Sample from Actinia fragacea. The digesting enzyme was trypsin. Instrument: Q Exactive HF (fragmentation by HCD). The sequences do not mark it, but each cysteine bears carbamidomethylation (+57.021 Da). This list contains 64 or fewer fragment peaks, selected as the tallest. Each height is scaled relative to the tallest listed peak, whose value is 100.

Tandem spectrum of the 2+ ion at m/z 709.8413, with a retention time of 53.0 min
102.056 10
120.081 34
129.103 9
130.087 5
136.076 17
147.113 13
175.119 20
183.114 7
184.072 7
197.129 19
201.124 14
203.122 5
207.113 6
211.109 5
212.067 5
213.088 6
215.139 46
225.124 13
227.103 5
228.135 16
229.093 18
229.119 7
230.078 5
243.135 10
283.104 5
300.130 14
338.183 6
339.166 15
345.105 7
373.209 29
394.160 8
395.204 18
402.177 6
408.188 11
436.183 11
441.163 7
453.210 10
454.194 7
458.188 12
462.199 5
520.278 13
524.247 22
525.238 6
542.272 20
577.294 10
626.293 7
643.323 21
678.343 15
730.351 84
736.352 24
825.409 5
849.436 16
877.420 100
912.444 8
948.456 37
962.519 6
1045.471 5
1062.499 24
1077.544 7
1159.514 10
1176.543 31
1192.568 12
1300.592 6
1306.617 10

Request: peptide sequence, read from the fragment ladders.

The precursor at m/z 709.8413 with charge 2+ has a neutral mass of 1417.668 Da.

y series, reading in from the C-terminus, initial value water plus a proton (19.018):
y1 175.119: +156.101 = R
y2 338.183: +163.064 = Y
y3 395.204: +57.021 = G
y4 542.272: +147.068 = F
y5 643.323: +101.051 = T
y6 730.351: +87.028 = S
y8 948.456: +218.105 = possibly A + F (order not shown)
y9 1062.499: +114.043 = N
y10 1176.543: +114.044 = N
MH+ exceeds the last y ion by 242.13, corresponding to possibly E + L/I, or K + N (order not shown)

Combined: <242.13>NN<218.105>STFGYR. These steps give only the mass of each gap.

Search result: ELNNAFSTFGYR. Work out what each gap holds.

EL accounts for the 242.13 gap (calc. 242.127).
AF accounts for the 218.105 gap (calc. 218.106).
Total: 1417.663 Da calculated, 1417.668 Da from the precursor.

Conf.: 99%
Peak annotations:
175.119	y1
338.183	y2
395.204	y3
542.272	y4
643.323	y5
730.351	y6
948.456	y8
1062.499	y9
1176.543	y10
243.135	b2
626.293	y5-17
1045.471	y9-17
1159.514	y10-17
225.124	b2-18
339.166	b3-18
453.210	b4-18
454.194	b4-17
524.247	b5-18
102.056	a1
215.139	a2
229.093	internal NN
300.130	internal NNA
120.081	Imm-F
136.076	Imm-Y
Further peaks fit a co-eluting peptide: INDDLISEFPEK (2+), giving y1 147.113, b2 228.135, y3 373.209, b4 458.188, y4 520.278, y6 736.352, y7 849.436, y8 962.519, y9 1077.544, y10 1192.568, y11 1306.617